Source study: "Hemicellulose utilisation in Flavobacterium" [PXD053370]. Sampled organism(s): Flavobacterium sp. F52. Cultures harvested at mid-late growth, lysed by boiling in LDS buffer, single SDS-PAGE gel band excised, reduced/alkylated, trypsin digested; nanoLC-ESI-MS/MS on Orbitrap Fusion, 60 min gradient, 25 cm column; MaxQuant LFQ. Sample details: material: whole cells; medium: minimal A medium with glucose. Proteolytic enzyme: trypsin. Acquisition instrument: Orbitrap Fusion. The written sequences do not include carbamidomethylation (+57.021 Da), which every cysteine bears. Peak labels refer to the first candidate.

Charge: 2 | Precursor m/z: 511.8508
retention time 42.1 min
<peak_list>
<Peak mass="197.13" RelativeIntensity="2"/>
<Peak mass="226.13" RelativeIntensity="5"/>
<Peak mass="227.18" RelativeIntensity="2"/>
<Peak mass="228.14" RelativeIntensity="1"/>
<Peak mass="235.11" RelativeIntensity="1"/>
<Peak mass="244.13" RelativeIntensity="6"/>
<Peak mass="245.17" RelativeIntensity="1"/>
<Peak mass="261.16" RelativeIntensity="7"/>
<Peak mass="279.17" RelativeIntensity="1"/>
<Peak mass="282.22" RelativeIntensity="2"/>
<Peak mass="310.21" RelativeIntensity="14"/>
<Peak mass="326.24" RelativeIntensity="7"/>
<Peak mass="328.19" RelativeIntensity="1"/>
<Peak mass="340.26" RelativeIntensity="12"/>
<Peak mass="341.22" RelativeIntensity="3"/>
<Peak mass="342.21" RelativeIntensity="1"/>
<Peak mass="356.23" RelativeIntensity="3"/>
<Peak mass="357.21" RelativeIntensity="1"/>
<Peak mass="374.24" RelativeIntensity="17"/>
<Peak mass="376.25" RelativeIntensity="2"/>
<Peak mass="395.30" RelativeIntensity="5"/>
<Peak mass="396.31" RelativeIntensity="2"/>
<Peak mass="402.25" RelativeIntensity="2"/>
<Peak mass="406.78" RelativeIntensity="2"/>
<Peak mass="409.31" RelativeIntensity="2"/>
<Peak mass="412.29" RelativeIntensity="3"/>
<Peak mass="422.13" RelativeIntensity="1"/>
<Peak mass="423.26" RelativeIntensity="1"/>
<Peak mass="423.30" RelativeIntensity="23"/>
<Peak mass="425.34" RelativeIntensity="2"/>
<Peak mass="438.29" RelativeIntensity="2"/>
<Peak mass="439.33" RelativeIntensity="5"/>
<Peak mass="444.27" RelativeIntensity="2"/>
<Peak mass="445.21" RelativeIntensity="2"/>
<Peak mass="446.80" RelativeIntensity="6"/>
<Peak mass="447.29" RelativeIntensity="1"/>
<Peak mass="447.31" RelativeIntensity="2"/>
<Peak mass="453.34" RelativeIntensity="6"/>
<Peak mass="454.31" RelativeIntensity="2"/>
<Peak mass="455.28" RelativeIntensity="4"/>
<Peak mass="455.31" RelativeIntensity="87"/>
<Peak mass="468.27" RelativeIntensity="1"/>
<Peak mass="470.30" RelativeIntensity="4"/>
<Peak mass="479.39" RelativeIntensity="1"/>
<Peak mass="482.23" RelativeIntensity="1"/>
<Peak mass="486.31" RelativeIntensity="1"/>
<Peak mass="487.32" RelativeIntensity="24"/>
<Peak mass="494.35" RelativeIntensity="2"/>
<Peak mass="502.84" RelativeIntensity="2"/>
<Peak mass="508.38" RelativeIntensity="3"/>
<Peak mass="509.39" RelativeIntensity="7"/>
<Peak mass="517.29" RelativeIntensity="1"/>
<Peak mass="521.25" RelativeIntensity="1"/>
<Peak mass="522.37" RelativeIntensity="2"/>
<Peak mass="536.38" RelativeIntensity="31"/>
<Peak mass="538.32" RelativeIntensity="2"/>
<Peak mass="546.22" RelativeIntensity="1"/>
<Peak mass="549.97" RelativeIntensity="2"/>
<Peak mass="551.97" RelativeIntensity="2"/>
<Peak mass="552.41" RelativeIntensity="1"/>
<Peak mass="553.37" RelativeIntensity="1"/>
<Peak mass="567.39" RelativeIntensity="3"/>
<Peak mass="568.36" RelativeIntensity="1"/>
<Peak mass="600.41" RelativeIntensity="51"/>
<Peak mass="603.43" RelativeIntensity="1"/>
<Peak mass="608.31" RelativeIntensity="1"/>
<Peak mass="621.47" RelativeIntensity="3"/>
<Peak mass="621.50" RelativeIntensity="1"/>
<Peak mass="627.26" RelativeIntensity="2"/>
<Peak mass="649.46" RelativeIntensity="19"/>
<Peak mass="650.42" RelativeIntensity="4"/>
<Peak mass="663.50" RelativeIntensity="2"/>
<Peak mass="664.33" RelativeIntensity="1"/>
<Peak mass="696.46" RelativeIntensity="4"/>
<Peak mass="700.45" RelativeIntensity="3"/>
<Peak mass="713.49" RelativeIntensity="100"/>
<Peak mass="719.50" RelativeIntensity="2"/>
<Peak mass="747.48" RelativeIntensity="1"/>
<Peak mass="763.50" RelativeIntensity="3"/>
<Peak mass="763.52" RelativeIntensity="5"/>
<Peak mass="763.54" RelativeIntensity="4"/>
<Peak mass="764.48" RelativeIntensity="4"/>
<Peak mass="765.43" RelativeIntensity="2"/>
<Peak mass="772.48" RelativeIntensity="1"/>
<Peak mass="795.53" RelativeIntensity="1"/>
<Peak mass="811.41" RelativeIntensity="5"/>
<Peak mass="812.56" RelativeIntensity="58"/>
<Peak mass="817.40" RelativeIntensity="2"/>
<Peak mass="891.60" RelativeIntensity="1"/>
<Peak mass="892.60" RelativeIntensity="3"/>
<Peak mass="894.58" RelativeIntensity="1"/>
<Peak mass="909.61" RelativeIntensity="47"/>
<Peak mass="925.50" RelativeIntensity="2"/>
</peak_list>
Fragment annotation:
- 261.16: y2 +NK
- 374.24: y3 +L
- 487.32: y4 +L
- 600.41: y5 +L
- 713.49: y6 +L
- 812.56: y7 +V
- 406.78: y7++
- 909.61: y8 +P
- 455.31: y8++
- 310.21: b3 +IPV
- 423.30: b4 +L
- 536.38: b5 +L
- 649.46: b6 +L
- 244.13: y2-NH3
- 356.23: y3-H2O
- 357.21: y3-NH3
- 470.30: y4-NH3
- 795.53: y7-NH3
- 446.80: y8-NH3++
- 282.22: a3
- 395.30: a4
- 508.38: a5
- 621.47: a6
- 502.84: precursor-H2O++
- 326.24: VLL internal
- 340.26: LLL internal
- 439.33: VLLL internal
- 453.34: LLLL internal
- 454.31: LLLN internal
Candidates, best first:
1. IPVLLLLNK [0.99]
PTMs: none
Monoisotopic mass: 1021.6900 Da
Share of listed intensity explained: 80%
Precursor neutral mass: 1021.687 Da
Order taken from the database: N8-K9